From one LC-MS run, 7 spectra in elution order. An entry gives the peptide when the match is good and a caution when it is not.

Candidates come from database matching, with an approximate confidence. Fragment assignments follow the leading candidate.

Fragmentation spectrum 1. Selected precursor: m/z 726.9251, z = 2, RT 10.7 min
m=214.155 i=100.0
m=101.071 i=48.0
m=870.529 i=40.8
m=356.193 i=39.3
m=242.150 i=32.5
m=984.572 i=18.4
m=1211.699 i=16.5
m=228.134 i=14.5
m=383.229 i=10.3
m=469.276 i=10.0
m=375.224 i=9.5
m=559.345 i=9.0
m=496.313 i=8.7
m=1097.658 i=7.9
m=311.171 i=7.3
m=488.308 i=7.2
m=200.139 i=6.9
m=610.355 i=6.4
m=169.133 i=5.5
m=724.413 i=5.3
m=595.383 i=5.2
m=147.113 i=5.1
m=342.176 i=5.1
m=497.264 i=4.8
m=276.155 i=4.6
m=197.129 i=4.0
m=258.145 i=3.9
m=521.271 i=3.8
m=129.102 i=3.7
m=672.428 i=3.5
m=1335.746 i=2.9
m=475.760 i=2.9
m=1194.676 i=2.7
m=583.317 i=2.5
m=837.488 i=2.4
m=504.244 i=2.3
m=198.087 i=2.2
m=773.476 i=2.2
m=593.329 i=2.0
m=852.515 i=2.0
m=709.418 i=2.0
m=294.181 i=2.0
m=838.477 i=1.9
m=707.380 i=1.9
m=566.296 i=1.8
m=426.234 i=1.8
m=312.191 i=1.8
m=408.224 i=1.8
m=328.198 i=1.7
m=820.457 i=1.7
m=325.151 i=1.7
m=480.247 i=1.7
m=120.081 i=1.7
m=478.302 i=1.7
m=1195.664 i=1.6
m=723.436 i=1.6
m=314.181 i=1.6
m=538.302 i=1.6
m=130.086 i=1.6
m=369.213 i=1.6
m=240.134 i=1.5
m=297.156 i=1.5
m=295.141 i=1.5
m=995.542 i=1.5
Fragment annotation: y1 = 147.113, y2 = 276.155, y3 = 375.224, y4 = 488.308, y5 = 559.345, y6 = 672.428, y7 = 773.476, y8 = 870.529, y9 = 984.572, y10 = 1097.658, y11 = 1211.699, b2 = 242.150, b3 = 356.193, b4 = 469.276, b5 = 583.317, y1-H2O = 129.102, y1-NH3 = 130.086, y2-H2O = 258.145, y8-H2O = 852.515, y11-NH3 = 1194.676, b5-NH3 = 566.296, a1 = 101.071, a2 = 214.155, a3 = 328.198, internal LN-CO = 200.139, internal LN = 228.134, internal PTL-H2O = 294.181, internal PTL = 312.191, internal NLN = 342.176, internal PTLA = 383.229, internal LNPT = 426.234, internal PTLAI = 496.313, internal PTLAIV = 595.383
Interpretation: (+57.02)-ALNLNPTLAIVEK (70%)
Measured neutral mass: 1451.836 Da

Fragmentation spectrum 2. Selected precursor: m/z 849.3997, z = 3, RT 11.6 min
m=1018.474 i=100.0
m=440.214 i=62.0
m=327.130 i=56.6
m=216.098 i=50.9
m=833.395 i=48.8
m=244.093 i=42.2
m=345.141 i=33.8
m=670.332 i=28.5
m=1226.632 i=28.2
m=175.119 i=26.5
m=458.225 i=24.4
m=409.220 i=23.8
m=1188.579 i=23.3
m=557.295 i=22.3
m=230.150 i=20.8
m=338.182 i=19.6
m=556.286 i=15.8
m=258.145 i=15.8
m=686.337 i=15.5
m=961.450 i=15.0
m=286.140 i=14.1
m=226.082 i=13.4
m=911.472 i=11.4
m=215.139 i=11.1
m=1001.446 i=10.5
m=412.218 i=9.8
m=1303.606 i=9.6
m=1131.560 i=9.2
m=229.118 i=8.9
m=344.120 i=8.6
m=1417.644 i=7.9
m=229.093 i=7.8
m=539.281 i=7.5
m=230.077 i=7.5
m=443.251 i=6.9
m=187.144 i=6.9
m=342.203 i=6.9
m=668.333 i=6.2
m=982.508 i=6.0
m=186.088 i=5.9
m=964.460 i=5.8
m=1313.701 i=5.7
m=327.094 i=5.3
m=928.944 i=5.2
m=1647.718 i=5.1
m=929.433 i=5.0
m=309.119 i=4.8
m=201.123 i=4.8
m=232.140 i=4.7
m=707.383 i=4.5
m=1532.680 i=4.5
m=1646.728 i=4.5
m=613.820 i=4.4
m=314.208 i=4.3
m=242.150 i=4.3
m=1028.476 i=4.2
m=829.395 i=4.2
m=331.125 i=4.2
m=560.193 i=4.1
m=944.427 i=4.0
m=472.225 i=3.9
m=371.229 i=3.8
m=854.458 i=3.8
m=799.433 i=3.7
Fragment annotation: y1 = 175.119, y2 = 338.182, y3 = 409.220, y4 = 556.286, y5 = 670.332, y6 = 833.395, y7 = 961.450, y8 = 1018.474, y9 = 1131.560, y10 = 1188.579, y11 = 1303.606, y12 = 1417.644, y13 = 1532.680, y14 = 1646.728, b2 = 244.093, b3 = 345.141, b4 = 458.225, b5 = 557.295, b6 = 686.337, y7-NH3 = 944.427, y8-NH3 = 1001.446, b2-H2O = 226.082, b3-H2O = 327.130, b4-H2O = 440.214, b5-H2O = 539.281, a2 = 216.098, internal GQ = 186.088, internal TI-CO = 187.144, internal VE-CO = 201.123, internal TI = 215.139, internal VE = 229.118, internal ND = 230.077, internal DGL = 286.140, internal TIV = 314.208, internal TND = 331.125, internal IVE = 342.203, internal NDN = 344.120, internal TIVE = 443.251, y14 isotope = 1647.718
Interpretation: (+57.02)-DATIVELTNDNDGLGQYNFAYR (70%)
Measured neutral mass: 2545.177 Da

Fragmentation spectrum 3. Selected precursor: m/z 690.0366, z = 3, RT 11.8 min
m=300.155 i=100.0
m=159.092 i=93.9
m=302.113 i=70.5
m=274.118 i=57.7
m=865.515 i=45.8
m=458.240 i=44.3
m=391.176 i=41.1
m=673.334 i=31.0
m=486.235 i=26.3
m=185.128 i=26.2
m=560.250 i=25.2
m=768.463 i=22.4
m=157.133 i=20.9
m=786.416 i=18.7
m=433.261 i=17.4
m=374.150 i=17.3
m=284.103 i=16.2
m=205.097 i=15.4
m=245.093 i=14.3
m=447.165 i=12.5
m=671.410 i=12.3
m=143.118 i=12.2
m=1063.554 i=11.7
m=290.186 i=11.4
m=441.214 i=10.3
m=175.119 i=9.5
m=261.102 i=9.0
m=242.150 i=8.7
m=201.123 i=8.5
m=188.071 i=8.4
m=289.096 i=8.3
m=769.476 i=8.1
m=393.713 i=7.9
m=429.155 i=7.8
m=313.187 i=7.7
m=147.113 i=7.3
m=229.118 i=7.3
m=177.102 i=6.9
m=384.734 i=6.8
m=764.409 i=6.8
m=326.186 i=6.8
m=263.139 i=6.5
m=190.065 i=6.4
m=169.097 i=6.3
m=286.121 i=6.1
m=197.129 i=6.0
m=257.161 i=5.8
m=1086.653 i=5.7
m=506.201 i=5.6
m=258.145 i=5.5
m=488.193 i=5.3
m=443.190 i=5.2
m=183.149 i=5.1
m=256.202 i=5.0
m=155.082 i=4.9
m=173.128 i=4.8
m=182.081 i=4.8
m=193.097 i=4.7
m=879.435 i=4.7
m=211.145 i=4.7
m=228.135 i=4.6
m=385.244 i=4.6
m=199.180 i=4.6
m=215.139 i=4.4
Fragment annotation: y1 = 147.113, y6 = 671.410, y7 = 768.463, y7^2+ = 384.734, y8 = 865.515, y8^2+ = 433.261, b2 = 289.096, b4 = 447.165, b5 = 560.250, b6 = 673.334, b7 = 786.416, y2-H2O = 257.161, y2-NH3 = 258.145, b4-H2O = 429.155, a1 = 190.065, a2 = 261.102, internal SALL = 385.244
Interpretation: (+57.02)-C(+57.02)ASALLLMATNPPPSVLQK (65%)
Measured neutral mass: 2067.088 Da

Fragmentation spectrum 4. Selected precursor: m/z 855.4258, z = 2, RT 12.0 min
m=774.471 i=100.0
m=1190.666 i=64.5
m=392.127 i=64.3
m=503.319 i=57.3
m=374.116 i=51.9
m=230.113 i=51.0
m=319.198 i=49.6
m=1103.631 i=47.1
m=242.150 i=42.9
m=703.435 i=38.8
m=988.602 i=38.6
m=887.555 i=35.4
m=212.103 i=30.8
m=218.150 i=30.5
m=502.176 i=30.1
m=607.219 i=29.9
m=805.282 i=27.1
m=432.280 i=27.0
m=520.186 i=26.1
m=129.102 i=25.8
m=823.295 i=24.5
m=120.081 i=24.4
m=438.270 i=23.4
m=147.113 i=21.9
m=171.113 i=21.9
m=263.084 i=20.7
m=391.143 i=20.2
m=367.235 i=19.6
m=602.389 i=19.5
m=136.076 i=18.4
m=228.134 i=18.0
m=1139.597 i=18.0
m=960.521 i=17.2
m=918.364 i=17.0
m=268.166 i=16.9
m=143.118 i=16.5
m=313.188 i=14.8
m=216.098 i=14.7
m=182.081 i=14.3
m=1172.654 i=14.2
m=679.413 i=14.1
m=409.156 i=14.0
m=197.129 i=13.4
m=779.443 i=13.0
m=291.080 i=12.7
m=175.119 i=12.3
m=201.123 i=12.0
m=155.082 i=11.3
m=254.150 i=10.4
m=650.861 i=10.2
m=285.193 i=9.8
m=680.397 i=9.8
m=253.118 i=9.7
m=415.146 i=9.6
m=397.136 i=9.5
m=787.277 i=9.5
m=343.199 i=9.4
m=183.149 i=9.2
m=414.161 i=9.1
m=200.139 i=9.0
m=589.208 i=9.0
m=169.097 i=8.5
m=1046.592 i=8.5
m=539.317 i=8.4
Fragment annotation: y1 = 147.113, y2 = 218.150, y3 = 319.198, y4 = 432.280, y5 = 503.319, y6 = 602.389, y7 = 703.435, y8 = 774.471, y9 = 887.555, y10 = 988.602, y11 = 1103.631, y12 = 1190.666, b3 = 409.156, b4 = 520.186, b5 = 607.219, b7 = 823.295, y1-H2O = 129.102, y2-H2O = 200.139, y2-NH3 = 201.123, y12-H2O = 1172.654, b3-H2O = 391.143, b4-H2O = 502.176, b5-H2O = 589.208, b7-H2O = 805.282, b8-H2O = 918.364, internal VA-CO = 143.118, internal VA = 171.113, internal ATVA = 343.199, internal TQ(-17.03)SD = 415.146, immonium F = 120.081
Interpretation: C(+57.02)FTQ(-17.03)SDTIATVALTAK (65%)
Measured neutral mass: 1708.837 Da

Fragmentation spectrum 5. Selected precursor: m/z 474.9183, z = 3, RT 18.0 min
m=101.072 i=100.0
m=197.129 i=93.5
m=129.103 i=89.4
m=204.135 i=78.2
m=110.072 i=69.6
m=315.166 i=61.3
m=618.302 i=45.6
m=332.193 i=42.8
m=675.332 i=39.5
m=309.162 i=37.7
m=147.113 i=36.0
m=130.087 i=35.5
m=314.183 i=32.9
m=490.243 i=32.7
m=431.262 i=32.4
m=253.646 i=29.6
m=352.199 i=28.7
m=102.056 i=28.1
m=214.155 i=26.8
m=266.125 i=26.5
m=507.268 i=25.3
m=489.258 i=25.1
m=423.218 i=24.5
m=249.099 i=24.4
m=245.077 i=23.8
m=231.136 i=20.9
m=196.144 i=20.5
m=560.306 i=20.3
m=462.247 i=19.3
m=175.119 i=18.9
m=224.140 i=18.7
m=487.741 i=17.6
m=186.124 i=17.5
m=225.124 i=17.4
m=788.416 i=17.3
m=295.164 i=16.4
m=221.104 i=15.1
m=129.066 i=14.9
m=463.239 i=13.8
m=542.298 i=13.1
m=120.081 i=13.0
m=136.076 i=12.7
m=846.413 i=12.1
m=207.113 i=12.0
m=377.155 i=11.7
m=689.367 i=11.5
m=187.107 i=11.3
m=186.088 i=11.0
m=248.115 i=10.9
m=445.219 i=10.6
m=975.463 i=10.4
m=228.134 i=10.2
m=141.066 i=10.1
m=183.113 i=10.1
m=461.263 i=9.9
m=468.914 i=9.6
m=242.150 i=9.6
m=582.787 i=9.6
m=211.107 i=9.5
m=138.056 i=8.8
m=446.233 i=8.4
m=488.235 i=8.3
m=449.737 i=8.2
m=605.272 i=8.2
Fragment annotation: y1 = 147.113, y2 = 204.135, y3 = 332.193, y4 = 431.262, y5 = 560.306, y6 = 675.332, y7 = 788.416, b2 = 242.150, b4 = 507.268, y1-H2O = 129.103, y1-NH3 = 130.087, y2-H2O = 186.124, y2-NH3 = 187.107, y3-H2O = 314.183, y3-NH3 = 315.166, y5-H2O = 542.298, y8-H2O^2+ = 449.737, y10-NH3^2+ = 582.787, b2-H2O = 224.140, b2-NH3 = 225.124, b3-H2O = 352.199, b4-H2O = 489.258, b4-NH3 = 490.243, b5-NH3 = 618.302, b5-H2O^2+ = 309.162, b7-NH3 = 846.413, b7-H2O^2+ = 423.218, b8-NH3 = 975.463, b8-H2O^2+ = 487.741, b8-NH3^2+ = 488.235, a1 = 101.072, a2 = 214.155, parent-H2O^3+ = 468.914, internal QG = 186.088, internal VQ = 228.134, internal N(+0.98)E = 245.077, internal QH = 266.125, immonium E = 102.056, immonium H = 110.072
Interpretation: QLQHQLN(+0.98)EVQGK (99%)
Formula: C60H99N19O21 | Cleavages seen: 9 of 11 | From protein: Myosin heavy chain isoform L (Mhc, A0A1B1NJ80) | Residues: 1258-1269 | Measured neutral mass: 1421.733 Da | Residues whose order the peaks leave open: Q1-L2, Q3-H4

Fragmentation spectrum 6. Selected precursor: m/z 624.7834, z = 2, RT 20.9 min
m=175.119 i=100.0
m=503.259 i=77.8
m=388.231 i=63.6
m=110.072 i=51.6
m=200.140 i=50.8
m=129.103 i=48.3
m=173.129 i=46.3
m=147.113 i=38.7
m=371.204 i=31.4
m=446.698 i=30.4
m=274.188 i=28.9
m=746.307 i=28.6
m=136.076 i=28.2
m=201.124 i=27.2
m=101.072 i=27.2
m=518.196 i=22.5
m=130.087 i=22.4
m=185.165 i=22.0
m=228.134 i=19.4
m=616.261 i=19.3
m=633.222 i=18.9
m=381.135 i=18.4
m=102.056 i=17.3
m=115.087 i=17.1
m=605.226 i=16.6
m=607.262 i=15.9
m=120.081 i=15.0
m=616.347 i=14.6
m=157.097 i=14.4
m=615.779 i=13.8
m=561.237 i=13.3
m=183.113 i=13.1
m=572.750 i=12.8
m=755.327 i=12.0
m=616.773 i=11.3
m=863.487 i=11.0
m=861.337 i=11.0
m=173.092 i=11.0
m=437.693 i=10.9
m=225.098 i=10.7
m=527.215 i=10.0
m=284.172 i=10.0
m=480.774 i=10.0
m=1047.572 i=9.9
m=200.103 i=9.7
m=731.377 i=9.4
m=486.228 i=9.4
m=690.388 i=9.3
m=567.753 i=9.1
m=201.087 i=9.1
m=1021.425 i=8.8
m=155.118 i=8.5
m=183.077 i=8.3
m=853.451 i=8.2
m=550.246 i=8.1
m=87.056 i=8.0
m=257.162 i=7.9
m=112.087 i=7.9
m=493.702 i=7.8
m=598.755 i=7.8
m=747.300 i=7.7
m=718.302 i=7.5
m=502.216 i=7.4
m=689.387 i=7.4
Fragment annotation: y1 = 175.119, y2 = 274.188, y3 = 388.231, y4 = 503.259, y5 = 616.347, y6 = 731.377, y8 = 1021.425, b2 = 228.134, b3 = 381.135, b4 = 518.196, b5 = 633.222, b6 = 746.307, b7 = 861.337, y2-NH3 = 257.162, y3-NH3 = 371.204, y4-NH3 = 486.228, y8-H2O^2+ = 502.216, a1 = 87.056, a2 = 200.140, a5 = 605.226, parent-H2O^2+ = 615.779, immonium H = 110.072, immonium R-NH3 = 112.087
Interpretation: NLEHDLDNVR and an aluminium ion in place of three protons (+23.958 Da), position not fixed by the fragments (90%)
From protein: Myosin heavy chain isoform L (Mhc, A0A1B1NJ80) | Residues: 1342-1351 | Measured neutral mass: 1247.552 Da

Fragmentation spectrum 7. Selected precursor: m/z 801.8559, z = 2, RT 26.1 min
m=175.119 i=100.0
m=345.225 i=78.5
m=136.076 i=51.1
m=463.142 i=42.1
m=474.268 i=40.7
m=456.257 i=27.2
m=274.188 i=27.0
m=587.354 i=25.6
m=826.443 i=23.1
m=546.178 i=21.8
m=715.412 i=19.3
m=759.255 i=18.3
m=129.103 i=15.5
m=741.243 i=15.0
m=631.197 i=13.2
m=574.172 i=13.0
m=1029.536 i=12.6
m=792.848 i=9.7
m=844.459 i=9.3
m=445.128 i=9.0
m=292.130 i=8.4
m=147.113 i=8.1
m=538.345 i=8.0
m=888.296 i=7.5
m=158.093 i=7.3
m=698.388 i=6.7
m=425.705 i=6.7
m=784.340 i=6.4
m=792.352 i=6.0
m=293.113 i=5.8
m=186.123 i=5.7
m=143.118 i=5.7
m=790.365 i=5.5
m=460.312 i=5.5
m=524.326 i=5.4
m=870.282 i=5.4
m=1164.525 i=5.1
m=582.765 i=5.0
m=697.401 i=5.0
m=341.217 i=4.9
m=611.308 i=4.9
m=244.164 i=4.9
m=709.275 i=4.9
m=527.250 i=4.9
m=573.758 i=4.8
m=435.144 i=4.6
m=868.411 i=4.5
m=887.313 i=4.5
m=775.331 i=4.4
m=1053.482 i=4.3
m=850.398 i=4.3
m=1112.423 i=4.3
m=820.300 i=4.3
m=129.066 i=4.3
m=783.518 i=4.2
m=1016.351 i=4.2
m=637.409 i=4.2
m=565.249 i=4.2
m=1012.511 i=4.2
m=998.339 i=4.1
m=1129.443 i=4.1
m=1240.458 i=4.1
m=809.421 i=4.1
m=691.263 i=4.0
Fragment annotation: y1 = 175.119, y2 = 274.188, y3 = 345.225, y4 = 474.268, y5 = 587.354, y6 = 715.412, y7 = 844.459, y9 = 1029.536, b2 = 129.066, b3 = 292.130, b4 = 445.128, b5 = 574.172, b6 = 631.197, b7 = 759.255, b8 = 888.296, b9 = 1016.351, b10 = 1129.443, y1-NH3 = 158.093, y4-H2O = 456.257, y6-H2O = 697.401, y6-NH3 = 698.388, y7-H2O = 826.443, y9-NH3 = 1012.511, b7-H2O = 741.243, b8-H2O = 870.282, b9-H2O = 998.339, b10-NH3 = 1112.423, a5 = 546.178, parent-H2O^2+ = 792.848, immonium Y = 136.076
Interpretation: GAYEEGQEQLEAVR and an aluminium ion in place of three protons (+23.958 Da), position not fixed by the fragments (90%)
Measured neutral mass: 1601.697 Da

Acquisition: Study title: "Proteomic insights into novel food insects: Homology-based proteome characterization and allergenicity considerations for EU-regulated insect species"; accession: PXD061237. Sample conditions: material: dried whole insect powder. The protein sample was treated with trypsin for digestion. Acquisition was done on Q Exactive HF.